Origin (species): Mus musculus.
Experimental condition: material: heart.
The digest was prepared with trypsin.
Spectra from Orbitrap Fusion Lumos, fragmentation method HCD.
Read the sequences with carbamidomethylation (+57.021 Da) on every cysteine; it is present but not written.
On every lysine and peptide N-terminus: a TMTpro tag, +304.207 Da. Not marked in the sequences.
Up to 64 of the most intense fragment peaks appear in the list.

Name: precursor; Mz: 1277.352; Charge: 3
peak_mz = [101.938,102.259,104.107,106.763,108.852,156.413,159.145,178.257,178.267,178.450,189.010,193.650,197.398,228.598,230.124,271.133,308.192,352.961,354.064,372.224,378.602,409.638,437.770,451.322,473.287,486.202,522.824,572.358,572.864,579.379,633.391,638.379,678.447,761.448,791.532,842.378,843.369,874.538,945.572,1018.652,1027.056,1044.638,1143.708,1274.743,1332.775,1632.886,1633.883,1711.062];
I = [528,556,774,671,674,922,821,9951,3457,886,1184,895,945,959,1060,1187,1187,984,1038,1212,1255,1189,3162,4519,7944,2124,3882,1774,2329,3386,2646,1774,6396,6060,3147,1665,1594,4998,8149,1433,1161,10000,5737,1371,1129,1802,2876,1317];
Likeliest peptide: NITQIAVVMGSCTAGGAYVPAMADENIIVQK
Confidence in the match: 90%
Chemical formula: C154[13C]14H279N39[15N]4O51S3 | Monoisotopic mass: 3829.0073 Da | Share of listed intensity explained: 52% | Bond coverage: 13 of 30 | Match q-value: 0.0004 | Protein: Methylcrotonoyl-CoA carboxylase beta chain, mitochondrial (Mccc2, Q3ULD5) | Location: 205-235 | Precursor neutral mass: 3829.034 Da | Order taken from the database: N1-T3, G10-V19, P20-E25, N26-I27
Peaks accounted for: y1 (451.32), internal-PAMAD (486.20), y2 (579.38), b3 (633.39), y3 (678.45), b4 (761.45), y4 (791.53), b5 (874.54), b6 (945.57), y6 (1018.65), b7 (1044.64), b8 (1143.71), b9 (1274.74), y12 (1632.89), y12 iso1 (1633.88)